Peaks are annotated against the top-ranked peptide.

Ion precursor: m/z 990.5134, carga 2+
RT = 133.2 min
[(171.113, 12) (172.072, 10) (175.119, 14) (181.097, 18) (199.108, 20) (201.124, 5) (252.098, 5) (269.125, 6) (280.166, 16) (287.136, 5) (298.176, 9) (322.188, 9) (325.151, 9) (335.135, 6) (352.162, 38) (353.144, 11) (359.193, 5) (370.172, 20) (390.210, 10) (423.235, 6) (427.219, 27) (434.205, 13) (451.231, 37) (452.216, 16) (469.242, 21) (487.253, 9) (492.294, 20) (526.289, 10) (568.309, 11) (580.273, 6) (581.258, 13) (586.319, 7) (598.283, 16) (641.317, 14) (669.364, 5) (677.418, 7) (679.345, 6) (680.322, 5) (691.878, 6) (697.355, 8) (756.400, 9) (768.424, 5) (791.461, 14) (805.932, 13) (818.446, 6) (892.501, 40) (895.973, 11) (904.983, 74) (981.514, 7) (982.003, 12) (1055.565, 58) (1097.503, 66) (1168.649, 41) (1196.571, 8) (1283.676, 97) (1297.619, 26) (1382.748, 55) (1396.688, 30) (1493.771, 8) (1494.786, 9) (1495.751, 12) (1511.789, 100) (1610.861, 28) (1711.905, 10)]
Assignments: 175.12 (y1); 322.19 (y2); 492.29 (y4); 677.42 (y5); 791.46 (y6); 892.50 (y7); 1055.57 (y8); 1168.65 (y9); 1283.68 (y10); 1382.75 (y11); 691.88 (y11^2); 1511.79 (y12); 756.40 (y12^2); 1610.86 (y13); 805.93 (y13^2); 1711.91 (y14); 904.98 (y15^2); 172.07 (b2); 269.13 (b3); 370.17 (b4); 469.24 (b5); 598.28 (b6); 697.36 (b7); 1493.77 (y12-H2O); 895.97 (y15-H2O^2); 252.10 (b3-NH3); 352.16 (b4-H2O); 353.14 (b4-NH3); 451.23 (b5-H2O); 452.22 (b5-NH3); 580.27 (b6-H2O); 581.26 (b6-NH3); 679.35 (b7-H2O); 680.32 (b7-NH3); 981.51 (precursor-H2O^2); 982.00 (precursor-NH3^2); 171.11 (internal GL); 181.10 (internal PT-H2O); 199.11 (internal PT); 201.12 (internal TV); 280.17 (internal PTV-H2O); 298.18 (internal PTV); 427.22 (internal PTVE); 526.29 (internal PTVEV); 641.32 (internal PTVEVD); 1494.79 (y12-H2O+i)
Proposed peptide: GNPTVEVDLYTNK[Carbamidomethyl]GLFR
Confidence: likely
Also possible: n/a

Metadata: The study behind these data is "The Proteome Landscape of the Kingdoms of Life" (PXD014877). Sample conditions: organism: Gallus gallus; fraction: high-pH fraction 7. Enzyme used for proteolysis: trypsin. MS/MS on Q Exactive, fragmentation by HCD.